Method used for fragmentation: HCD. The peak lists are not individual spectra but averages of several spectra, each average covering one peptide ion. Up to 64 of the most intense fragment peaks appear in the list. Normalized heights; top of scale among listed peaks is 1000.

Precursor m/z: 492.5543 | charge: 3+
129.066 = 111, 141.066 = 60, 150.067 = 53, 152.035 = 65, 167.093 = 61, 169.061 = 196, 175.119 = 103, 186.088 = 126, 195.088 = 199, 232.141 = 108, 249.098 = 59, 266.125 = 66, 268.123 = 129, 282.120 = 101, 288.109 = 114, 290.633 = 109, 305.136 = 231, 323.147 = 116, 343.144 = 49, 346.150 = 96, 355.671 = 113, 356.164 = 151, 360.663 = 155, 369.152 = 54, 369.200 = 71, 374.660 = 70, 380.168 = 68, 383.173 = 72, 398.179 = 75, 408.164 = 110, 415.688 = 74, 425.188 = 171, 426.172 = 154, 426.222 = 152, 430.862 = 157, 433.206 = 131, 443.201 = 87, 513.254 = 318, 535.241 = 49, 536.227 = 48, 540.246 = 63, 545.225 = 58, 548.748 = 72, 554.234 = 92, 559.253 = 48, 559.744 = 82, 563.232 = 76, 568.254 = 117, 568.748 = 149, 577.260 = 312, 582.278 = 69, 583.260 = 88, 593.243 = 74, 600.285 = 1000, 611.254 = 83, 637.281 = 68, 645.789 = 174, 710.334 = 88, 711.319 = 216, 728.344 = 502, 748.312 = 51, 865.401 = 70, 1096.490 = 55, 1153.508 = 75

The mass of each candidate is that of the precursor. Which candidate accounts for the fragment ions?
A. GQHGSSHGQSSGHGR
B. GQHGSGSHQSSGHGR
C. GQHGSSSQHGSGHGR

Chosen: B (GQHGSGSHQSSGHGR).

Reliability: 99%
Peak identities: internal-HG-CO (167.093), b2-NH3 (169.061), y1 (175.119), b2 (186.088), internal-HG (195.088), y2 (232.141), internal-QH (266.125), internal-HGS (282.120), b3-H2O (305.136), b3 (323.147), y7-H2O++ (355.671), y7-NH3++ (356.164), internal-SGSH (369.152), y3 (369.200), b8++ (374.660), b4 (380.168), y4 (426.222), y13+++ (430.862), y8++ (433.206), y5 (513.254), b12-H2O++ (545.225), y11++ (548.748), b12++ (554.234), y12-H2O++ (568.254), y12-NH3++ (568.748), y12++ (577.260), y6-H2O (582.278), y6-NH3 (583.260), b7-H2O (593.243), y6 (600.285), b7 (611.254), y13-NH3++ (637.281), y13++ (645.789), y7-H2O (710.334), y7-NH3 (711.319), y7 (728.344), b8 (748.312), y8 (865.401), y11 (1096.490), y12 (1153.508)